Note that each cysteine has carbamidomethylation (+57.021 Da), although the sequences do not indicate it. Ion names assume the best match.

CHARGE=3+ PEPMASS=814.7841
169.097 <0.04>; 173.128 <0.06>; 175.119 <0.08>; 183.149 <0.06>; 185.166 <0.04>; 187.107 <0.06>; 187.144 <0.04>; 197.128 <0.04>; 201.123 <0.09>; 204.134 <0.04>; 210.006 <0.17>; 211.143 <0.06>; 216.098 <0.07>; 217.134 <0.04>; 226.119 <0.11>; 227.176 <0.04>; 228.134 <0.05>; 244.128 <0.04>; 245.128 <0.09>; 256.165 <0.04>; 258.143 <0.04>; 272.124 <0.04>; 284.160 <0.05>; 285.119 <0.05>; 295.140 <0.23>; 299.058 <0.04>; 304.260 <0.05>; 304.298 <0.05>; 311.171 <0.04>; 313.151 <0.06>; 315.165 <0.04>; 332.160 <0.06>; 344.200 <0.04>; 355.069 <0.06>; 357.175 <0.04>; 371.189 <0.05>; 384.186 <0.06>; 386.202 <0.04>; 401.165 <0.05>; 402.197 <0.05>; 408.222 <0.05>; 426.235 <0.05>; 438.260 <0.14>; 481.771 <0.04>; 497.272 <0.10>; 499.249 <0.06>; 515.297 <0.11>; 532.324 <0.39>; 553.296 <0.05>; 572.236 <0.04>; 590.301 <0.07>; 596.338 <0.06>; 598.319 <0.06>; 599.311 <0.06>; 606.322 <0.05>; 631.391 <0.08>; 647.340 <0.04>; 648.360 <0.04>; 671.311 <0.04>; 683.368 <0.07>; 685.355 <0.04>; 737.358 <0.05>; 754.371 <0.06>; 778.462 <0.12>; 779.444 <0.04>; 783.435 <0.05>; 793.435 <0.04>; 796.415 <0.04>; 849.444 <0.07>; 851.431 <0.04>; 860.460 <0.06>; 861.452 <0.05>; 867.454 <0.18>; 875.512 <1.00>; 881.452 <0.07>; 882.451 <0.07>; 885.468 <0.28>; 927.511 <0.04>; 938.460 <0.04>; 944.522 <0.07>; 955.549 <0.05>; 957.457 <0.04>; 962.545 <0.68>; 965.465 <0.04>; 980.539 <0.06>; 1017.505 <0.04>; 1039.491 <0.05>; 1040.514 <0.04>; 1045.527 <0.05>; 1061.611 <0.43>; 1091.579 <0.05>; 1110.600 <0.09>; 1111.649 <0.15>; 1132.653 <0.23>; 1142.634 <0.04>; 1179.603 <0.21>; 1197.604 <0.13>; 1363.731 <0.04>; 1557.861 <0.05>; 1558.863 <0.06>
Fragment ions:
m/z 175.119: y1
m/z 532.324: y4
m/z 631.391: y5
m/z 778.462: y6
m/z 875.512: y7
m/z 438.260: y7^2
m/z 962.545: y8
m/z 481.771: y8^2
m/z 1061.611: y9
m/z 1132.653: y10
m/z 1557.861: y15
m/z 779.444: y15^2
m/z 187.107: b2
m/z 244.128: b3
m/z 315.165: b4
m/z 402.197: b5
m/z 499.249: b6
m/z 598.319: b7
m/z 685.355: b8
m/z 885.468: b10
m/z 1197.604: b14
m/z 515.297: y4-17
m/z 944.522: y8-18
m/z 169.097: b2-18
m/z 226.119: b3-18
m/z 384.186: b5-18
m/z 754.371: b9-18
m/z 867.454: b10-18
m/z 1179.603: b14-18
m/z 1363.731: b16-18
m/z 173.128: int SL-28
m/z 183.149: int LP-28
m/z 197.128: int PV
m/z 201.123: int SL
m/z 211.143: int LP
m/z 216.098: int SGA
m/z 217.134: int PF-28
m/z 245.128: int PF
m/z 258.143: int AVS
m/z 284.160: int SPV
m/z 313.151: int GASP
m/z 332.160: int SPF
m/z 371.189: int SPVS
m/z 426.235: int PGASL
m/z 497.272: int PGASLA
m/z 1558.863: y15+i
Best candidate: VSGASPVSSLPGASLAVSPFVPLFR - 0.99
Modified residues: none
Theoretical neutral mass: 2441.3318 Da
Mass error: -0.6 ppm
Share of listed intensity explained: 66%
Cleavages seen: 17 of 24
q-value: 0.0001
Protein match: Bromodomain-containing protein (TGGT1_263580, A0A125YZ61)
Position in protein: 38-62
Organism: Toxoplasma gondii
Observed mass: 2441.330 Da
Order taken from the database: V1-S2, S9-L10, P11-S14, P22-F24

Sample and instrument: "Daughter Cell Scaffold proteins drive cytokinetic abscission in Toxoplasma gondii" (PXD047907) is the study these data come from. The biological source of the sample is Toxoplasma gondii GT1. Sample conditions: material: tachyzoites. Enzymatic digestion was performed using trypsin. Mass spectrometer used: Q Exactive.